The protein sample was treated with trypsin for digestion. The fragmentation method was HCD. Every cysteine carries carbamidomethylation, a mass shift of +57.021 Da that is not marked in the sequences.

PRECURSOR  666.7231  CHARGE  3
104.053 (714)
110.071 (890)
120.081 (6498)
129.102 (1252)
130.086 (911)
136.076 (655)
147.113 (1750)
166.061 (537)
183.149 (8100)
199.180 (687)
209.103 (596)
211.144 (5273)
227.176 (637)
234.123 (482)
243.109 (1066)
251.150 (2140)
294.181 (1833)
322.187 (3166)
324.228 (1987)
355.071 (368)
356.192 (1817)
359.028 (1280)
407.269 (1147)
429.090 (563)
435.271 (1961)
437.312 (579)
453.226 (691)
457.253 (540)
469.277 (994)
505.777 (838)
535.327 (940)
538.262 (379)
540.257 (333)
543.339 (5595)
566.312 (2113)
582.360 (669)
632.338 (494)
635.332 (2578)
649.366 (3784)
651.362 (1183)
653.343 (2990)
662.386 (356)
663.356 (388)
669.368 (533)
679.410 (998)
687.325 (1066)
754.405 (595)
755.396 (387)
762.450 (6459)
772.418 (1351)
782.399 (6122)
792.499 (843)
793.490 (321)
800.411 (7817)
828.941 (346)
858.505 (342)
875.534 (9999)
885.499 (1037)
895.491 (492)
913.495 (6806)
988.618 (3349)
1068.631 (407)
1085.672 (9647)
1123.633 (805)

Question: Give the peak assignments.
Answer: {"147.113": "y1+ +K", "294.181": "y2+ +F", "407.269": "y3+ +L", "535.327": "y4+ +Q", "649.366": "y5+ +N", "762.450": "y6+ +L", "875.534": "y7+ +I", "988.618": "y8+ +I", "1085.672": "y9+ +P", "543.339": "y9++", "251.150": "b2+ +IH", "322.187": "b3+ +A", "435.271": "b4+ +I", "566.312": "b5+ +M", "653.343": "b6+ +S", "800.411": "b7+ +F", "913.495": "b8+ +L", "457.253": "b8++", "505.777": "b9++ +P", "1123.633": "b10+ +I", "129.102": "y1-H2O+", "130.086": "y1-NH3+", "632.338": "y5-NH3+", "858.505": "y7-NH3+", "635.332": "b6-H2O+", "782.399": "b7-H2O+", "895.491": "b8-H2O+", "772.418": "a7+", "885.499": "a8+", "183.149": "internal LP-CO", "199.180": "internal II-CO", "209.103": "internal HA", "211.144": "internal LP", "227.176": "internal II", "243.109": "internal NQ", "324.228": "internal LPI", "356.192": "internal LNQ", "437.312": "internal LPII", "453.226": "internal HAIM", "469.277": "internal ILNQ", "679.410": "internal PIILNQ", "104.053": "imm(M)", "110.071": "imm(H)", "120.081": "imm(F)"}

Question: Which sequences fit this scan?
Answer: IHAIMSFLPIILNQLFK 99%

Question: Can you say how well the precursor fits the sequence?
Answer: Calculated m/z: 666.7251; error: -3.1 ppm.

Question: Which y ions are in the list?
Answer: y1, y2, y3, y4, y5, y6, y7, y8 and y9.

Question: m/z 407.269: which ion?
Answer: m/z 407.269 is assigned as y3+, that is, the last 3 residues (LFK), charge 1+.

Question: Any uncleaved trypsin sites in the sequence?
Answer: No missed cleavages.